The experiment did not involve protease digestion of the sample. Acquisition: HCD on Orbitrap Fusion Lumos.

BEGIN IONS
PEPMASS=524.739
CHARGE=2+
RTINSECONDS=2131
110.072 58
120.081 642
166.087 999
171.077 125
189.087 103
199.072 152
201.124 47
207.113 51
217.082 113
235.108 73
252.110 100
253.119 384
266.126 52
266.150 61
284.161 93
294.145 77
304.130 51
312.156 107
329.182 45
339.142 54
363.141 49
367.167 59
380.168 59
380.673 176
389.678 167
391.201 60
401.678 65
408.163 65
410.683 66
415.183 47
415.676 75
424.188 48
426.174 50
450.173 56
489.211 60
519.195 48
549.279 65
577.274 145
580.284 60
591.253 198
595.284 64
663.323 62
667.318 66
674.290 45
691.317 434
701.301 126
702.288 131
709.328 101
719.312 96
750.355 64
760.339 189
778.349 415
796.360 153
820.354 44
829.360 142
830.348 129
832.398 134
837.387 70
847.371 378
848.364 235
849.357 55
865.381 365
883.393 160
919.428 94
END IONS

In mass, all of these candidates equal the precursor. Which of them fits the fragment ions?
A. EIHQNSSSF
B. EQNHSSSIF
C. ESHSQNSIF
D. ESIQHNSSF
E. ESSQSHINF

D, which is ESIQHNSSF. Matched b and y ions per candidate: 6 for A, 3 for B, 5 for C, 11 for D and 6 for E.

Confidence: 99%
Marked peaks: 166.087: y1, 253.119: y2, 591.253: y5, 719.312: y6, 832.398: y7, 919.428: y8, 217.082: b2, 595.284: b5, 709.328: b6, 796.360: b7, 883.393: b8, 235.108: y2-H2O, 701.301: y6-H2O, 702.288: y6-NH3, 199.072: b2-H2O, 312.156: b3-H2O, 577.274: b5-H2O, 691.317: b6-H2O, 778.349: b7-H2O, 389.678: b7-H2O^2, 865.381: b8-H2O, 189.087: a2, 201.124: int(SI), 252.110: int(HN), 266.126: int(QH), 329.182: int(SIQ), 339.142: int(HNS), 380.168: int(QHN), 426.174: int(HNSS), 110.072: imm H, 120.081: imm F